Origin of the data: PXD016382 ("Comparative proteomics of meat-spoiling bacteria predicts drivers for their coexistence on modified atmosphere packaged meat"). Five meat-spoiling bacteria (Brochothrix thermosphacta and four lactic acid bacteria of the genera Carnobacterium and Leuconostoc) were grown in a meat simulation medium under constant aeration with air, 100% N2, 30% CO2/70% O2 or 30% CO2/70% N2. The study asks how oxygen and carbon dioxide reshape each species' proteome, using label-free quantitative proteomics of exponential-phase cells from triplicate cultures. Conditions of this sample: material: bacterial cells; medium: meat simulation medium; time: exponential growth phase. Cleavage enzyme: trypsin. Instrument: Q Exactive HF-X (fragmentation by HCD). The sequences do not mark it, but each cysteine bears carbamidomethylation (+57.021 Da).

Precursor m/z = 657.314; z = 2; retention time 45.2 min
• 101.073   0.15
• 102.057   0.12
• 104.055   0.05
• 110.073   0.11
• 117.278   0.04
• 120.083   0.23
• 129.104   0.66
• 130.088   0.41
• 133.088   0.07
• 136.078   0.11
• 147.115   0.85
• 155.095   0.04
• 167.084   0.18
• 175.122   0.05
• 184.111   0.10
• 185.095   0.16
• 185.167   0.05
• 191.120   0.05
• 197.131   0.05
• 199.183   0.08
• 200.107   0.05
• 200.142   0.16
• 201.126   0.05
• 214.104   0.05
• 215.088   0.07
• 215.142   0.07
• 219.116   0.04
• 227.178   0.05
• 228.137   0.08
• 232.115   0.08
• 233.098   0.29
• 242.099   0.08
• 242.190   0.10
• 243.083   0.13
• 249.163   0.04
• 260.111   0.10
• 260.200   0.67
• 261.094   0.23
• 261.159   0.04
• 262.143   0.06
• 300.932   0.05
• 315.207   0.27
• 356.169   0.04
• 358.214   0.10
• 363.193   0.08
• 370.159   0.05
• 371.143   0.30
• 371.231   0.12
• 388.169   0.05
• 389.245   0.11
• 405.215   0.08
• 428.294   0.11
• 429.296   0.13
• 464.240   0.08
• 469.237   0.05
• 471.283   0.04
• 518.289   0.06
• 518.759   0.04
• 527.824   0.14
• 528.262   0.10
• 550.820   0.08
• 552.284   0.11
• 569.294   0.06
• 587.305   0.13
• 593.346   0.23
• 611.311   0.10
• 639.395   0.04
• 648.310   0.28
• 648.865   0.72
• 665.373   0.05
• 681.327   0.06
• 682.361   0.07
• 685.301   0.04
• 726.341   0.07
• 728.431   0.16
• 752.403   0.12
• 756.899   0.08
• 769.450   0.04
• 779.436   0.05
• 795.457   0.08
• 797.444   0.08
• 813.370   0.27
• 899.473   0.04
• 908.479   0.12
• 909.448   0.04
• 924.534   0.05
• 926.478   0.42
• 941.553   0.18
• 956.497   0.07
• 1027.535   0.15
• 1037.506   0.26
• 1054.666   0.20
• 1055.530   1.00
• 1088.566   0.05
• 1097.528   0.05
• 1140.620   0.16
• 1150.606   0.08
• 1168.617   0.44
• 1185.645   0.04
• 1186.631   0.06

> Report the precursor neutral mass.
Using (m/z − 1.00728) × 2, the mass is 1312.613 Da.

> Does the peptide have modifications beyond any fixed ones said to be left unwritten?
Modifications to report: none.

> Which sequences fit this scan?
QMQLSDFTTDK - 99%

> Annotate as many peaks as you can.
- a1, 101.073
- immonium M, 104.055
- immonium F, 120.083
- y1-H2O, 129.104
- y1-NH3, 130.088
- y1, 147.115
- a2, 232.115
- b2-H2O, 242.099
- b2-NH3, 243.083
- b2, 260.111
- y2, 262.143
- y3, 363.193
- b3-H2O, 370.159
- b3-NH3, 371.143
- b3, 388.169
- y4, 464.240
- y9-H2O^2, 518.759
- y5, 611.311
- prec-H2O^2, 648.310
- b6-H2O, 685.301
- y6, 726.341
- y7, 813.370
- y9-NH3, 1037.506
Probably mixed in: AQKVEGSTGGTGFSLFGSNK/3 at m/z 658.01, with b2 200.107, y2 261.159, y4 405.215, y5 552.284, y6 665.373, y7 752.403, y8 899.473, y9 956.497